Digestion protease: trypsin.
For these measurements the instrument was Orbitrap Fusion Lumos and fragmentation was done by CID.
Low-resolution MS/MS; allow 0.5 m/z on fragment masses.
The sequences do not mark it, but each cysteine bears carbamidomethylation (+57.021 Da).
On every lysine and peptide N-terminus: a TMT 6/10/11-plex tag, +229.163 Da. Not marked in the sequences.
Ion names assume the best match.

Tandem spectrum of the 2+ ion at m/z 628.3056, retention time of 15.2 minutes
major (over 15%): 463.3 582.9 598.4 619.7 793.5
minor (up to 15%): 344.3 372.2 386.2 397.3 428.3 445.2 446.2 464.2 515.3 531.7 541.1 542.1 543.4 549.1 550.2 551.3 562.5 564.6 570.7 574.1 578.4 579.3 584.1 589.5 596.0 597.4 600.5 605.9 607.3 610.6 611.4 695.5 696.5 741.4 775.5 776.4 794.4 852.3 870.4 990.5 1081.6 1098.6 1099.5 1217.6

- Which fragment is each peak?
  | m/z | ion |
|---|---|
| 386.2 | b(1)+ |
| 397.3 | b(4)++ |
| 445.2 | y(3)-H2O+ |
| 463.3 | y(3)+ |
| 464.2 | y(3)+ isotope |
| 619.7 | p-H2O++ |
| 741.4 | y(5)+ |
| 776.4 | b(4)-NH3+ |
| 793.5 | b(4)+ |
| 794.4 | b(4)+ isotope |
| 870.4 | y(6)+ |
| 1081.6 | b(6)+ |

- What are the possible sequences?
  * REYDQCR, secure

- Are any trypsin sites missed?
  1, namely after R1.

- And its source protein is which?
  UBX domain-containing protein 1 (UBXN1, Q04323), residues 209 to 215.

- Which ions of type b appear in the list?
  b1, b4 and b6.